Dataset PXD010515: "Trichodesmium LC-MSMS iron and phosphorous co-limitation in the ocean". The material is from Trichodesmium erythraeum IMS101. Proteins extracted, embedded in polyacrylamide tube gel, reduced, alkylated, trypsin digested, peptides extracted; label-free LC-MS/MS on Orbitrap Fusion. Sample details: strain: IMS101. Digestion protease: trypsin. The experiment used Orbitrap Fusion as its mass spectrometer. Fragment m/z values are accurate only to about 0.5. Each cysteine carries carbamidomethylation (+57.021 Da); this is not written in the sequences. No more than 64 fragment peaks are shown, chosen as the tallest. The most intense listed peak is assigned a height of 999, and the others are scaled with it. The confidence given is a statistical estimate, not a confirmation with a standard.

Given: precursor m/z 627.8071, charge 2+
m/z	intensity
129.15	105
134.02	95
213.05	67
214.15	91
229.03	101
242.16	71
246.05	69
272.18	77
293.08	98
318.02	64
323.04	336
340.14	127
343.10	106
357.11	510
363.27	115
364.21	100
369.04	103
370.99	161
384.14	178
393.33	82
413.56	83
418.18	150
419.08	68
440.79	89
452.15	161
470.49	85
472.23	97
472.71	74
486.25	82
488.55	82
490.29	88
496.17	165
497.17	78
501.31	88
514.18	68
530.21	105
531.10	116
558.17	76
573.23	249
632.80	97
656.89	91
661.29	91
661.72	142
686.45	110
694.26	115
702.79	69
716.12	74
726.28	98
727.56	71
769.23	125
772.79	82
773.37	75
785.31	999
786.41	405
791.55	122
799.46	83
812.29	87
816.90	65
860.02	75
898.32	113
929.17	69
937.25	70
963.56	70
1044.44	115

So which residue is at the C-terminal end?
Arginine, i.e. R.

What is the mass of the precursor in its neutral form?
Neutral mass = 2 × (m/z − 1.00728) = 1253.600 Da.

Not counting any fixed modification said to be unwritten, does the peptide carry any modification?
None to report.

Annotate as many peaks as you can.
272.18 [y2], 486.25 [y4], 573.23 [y5], 785.31 [y7], 393.33 [y7++], 898.32 [y8], 514.18 [y9++], 229.03 [b2], 357.11 [b3], 769.23 [b7], 340.14 [b3-NH3], 452.15 [b4-H2O], 786.41 [y7 isotope]

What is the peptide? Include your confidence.
NNQIPDSDVPR
Confidence: 99%